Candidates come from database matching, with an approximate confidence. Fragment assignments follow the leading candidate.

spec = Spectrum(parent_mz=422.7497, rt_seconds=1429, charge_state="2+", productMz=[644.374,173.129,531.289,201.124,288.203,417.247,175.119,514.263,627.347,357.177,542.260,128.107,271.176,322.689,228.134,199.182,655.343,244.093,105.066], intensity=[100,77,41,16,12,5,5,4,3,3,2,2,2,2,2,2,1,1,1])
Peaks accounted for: y1 +R 175.119 | y2 +L 288.203 | y3 +E 417.247 | y4 +N 531.289 | y5 +I 644.374 | y5^2+ 322.689 | b2 +SI 201.124 | y2-NH3 271.176 | y4-NH3 514.263 | y5-NH3 627.347 | a2 173.129 | internal-IN 228.134 | internal-NE 244.093 | internal-INE 357.177
Assignment: SIINELR (confident, 99%)
Mods: none | Calculated mass: 843.4814 Da | Precursor error: +4.1 ppm | Bond coverage: 5 of 6 | Precursor neutral mass: 843.485 Da

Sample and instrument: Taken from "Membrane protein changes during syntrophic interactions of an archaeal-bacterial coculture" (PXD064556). Species listed for the study: Nitratidesulfovibrio vulgaris str. Hildenborough and Methanococcus maripaludis S2. Experimental condition: treatment: monoculture; material: whole cells; medium: CCMA medium, anaerobic, 37 °C; time: stationary phase. The digestion used trypsin. Instrument: Orbitrap Exploris 480, HCD.